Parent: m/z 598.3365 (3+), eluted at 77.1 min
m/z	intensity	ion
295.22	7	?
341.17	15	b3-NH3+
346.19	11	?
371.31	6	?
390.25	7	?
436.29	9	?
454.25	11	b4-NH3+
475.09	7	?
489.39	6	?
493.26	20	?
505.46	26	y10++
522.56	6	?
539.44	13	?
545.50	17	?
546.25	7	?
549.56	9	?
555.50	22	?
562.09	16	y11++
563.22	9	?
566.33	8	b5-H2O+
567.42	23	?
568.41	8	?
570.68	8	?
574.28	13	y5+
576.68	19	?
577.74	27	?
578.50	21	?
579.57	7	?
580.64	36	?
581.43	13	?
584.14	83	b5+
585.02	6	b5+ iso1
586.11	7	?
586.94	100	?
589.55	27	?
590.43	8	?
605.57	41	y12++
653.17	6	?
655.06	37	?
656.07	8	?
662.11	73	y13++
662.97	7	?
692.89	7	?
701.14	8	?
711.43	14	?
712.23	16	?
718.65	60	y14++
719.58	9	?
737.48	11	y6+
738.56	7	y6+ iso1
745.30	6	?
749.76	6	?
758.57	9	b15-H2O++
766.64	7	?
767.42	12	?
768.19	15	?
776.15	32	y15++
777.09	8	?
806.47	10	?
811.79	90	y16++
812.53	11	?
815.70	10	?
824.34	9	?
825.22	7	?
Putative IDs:
- K[Carbamyl]ADLISIGGGTYARSLK: about even, 60%
- [Carbamyl]-KADLISIGGGTYARSLK: less likely, 25%
Protein: Putative dipeptidase YtjP (ytjP, O34944)
Position in protein: 403-419
Species: Bacillus subtilis

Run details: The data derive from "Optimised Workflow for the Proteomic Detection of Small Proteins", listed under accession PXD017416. Organism of origin: Bacillus subtilis subsp. subtilis str. 168. Experimental condition: strain: 168 trp+; material: cells; extract: Lys-C digest; method: LTQ Orbitrap Elite, CID. Precursor fragmentation: CID. MS2 resolution: low (0.5 m/z tolerance).